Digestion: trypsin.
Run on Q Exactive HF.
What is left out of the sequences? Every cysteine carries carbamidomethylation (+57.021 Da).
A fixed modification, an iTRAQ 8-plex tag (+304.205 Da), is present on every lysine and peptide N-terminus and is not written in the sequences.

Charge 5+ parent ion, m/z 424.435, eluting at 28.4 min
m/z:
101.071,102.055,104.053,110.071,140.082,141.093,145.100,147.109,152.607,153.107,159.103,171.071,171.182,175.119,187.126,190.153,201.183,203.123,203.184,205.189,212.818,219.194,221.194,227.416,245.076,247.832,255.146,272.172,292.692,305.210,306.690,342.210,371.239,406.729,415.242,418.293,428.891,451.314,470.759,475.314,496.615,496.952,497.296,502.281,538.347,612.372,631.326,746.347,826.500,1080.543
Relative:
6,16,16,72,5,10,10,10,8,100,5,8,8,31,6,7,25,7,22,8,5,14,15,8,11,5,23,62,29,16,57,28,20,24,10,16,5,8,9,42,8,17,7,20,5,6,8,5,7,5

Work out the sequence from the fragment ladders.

Charge 5+ and m/z 424.435 put the neutral mass of the precursor at 2117.139 Da.

Beginning at water plus a proton (19.018), read the y ions from the C-terminus:
y1 175.119: +156.101 = R
y2 272.172: +97.053 = P
y3 371.239: +99.067 = V
y4 502.281: +131.042 = M
y5 631.326: +129.045 = E
y6 746.347: +115.021 = D
Delta mass, final y ion to intact peptide (MH+): 1371.80 = a stretch that the mass alone does not identify

The b-ion series, read from the N-terminus, with a start of 1.007 (one proton):
b1 418.293: +417.286 = L/I with the terminal +304.21
b2 475.314: +57.021 = G
b3 612.372: +137.058 = H

The complement of y 746.347 lies 760.43 from b 612.372: a stretch that the mass alone does not identify

These singly charged ions give only part of the sequence: LGH[gap 760.43]DEMVPR. I and L are not distinguished.

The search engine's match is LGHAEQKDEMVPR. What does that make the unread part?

- AEQK[iTRAQ8plex]: calculated 760.439, observed 760.43
Whole peptide: calculated 2117.151 Da, measured 2117.139.

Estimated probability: 99%
Fragment annotation:
ion	m/z
immonium Q	101.071
immonium E	102.055
immonium M	104.053
immonium H	110.071
y1+	175.119
int DE	245.076
y2-NH3+	255.146
y2+	272.172
cleaved tag	305.210
b3++	306.690
b4++	342.210
y3+	371.239
b5++	406.729
b1+	418.293
b6++	470.759
b2+	475.314
b8+++	496.615
y4+	502.281
b3+	612.372
y5+	631.326
y6+	746.347